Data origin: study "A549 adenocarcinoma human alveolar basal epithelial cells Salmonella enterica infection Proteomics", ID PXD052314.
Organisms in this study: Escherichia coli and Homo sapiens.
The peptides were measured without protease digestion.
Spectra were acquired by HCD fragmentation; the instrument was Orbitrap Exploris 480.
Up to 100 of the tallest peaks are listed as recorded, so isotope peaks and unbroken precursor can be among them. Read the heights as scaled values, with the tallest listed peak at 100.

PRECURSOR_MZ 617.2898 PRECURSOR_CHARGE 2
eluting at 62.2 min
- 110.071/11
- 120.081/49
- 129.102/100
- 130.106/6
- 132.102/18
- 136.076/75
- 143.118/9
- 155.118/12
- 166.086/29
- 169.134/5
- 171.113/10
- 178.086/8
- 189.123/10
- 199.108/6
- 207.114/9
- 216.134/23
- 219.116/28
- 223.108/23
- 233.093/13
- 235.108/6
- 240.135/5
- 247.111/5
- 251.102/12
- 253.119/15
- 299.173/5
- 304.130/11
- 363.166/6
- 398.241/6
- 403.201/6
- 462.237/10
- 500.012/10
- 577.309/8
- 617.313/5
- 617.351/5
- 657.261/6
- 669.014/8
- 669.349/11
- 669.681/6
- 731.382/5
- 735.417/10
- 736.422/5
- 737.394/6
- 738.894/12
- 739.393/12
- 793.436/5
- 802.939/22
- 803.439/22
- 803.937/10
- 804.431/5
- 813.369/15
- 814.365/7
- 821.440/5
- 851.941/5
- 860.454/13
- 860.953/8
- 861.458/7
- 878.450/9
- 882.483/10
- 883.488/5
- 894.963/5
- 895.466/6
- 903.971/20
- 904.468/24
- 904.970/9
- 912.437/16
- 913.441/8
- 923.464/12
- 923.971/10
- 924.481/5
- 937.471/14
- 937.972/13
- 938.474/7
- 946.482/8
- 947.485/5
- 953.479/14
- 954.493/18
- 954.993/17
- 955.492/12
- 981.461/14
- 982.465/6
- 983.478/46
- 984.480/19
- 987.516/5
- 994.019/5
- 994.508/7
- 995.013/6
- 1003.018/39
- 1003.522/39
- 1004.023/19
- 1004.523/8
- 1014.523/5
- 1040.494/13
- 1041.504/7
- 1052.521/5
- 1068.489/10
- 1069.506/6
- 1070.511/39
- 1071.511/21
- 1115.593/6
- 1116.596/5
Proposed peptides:
* YSAVRPFGCSF | secure
Modifications: none; Theoretical neutral mass: 1232.5648 Da; Precursor mass error: +0.2 ppm; Cleavages seen: 9 of 10; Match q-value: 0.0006; Precursor neutral mass: 1232.565 Da; Order not fixed by the main ion series: P6-F7
Peak labels: 120.081 -> Imm-F, 136.076 -> Imm-Y, 166.086 -> y1, 223.108 -> a2, 233.093 -> b2-H2O, 235.108 -> y2-H2O, 251.102 -> b2, 253.119 -> y2, 304.130 -> b3-H2O, 403.201 -> b4-H2O, 577.309 -> b5, 657.261 -> y6, 793.436 -> a7, 813.369 -> y7, 814.365 -> y7 M+1, 821.440 -> b7, 860.454 -> b8-H2O, 861.458 -> b8-H2O M+1, 878.450 -> b8, 912.437 -> y8, 913.441 -> y8 M+1, 981.461 -> b9, 982.465 -> b9 M+1, 983.478 -> y9, 984.480 -> y9 M+1, 1040.494 -> a10, 1041.504 -> a10 M+1, 1068.489 -> b10, 1070.511 -> y10, 1071.511 -> y10 M+1